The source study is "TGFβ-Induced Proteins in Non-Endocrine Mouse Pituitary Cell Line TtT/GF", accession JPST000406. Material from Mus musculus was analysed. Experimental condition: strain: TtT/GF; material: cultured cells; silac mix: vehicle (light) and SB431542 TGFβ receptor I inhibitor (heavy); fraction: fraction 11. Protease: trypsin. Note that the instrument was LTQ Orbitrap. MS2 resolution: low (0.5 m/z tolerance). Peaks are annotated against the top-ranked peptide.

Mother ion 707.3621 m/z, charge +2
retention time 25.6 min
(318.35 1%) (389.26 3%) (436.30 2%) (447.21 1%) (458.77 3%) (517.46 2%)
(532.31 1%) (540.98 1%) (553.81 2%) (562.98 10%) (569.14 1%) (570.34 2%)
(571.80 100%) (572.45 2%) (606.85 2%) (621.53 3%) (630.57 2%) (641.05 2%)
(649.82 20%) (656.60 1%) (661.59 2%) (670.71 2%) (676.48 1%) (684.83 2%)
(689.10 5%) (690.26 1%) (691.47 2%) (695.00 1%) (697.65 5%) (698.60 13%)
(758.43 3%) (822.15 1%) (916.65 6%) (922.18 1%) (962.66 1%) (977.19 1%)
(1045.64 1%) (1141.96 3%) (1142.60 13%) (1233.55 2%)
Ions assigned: 389.26: y3, 458.77: y8^2, 517.46: y4, 562.98: y10-18^2, 571.80: y10^2, 621.53: y11^2, 649.82: y12^2, 698.60: parent-18^2, 758.43: y6, 916.65: y8, 1142.60: y10, 1233.55: b12
Likeliest peptide: DGVPEGTQLQAHR(+6.02) - 0.99
Monoisotopic mass: 1412.7104 Da | Precursor mass error: -0.5 ppm | Intensity explained: 78% | Cleavages seen: 8 of 12 | Protein match: Y-box-binding protein 3 (Ybx3, Q9JKB3) | Position in protein: 261-273 | Observed mass: 1412.710 Da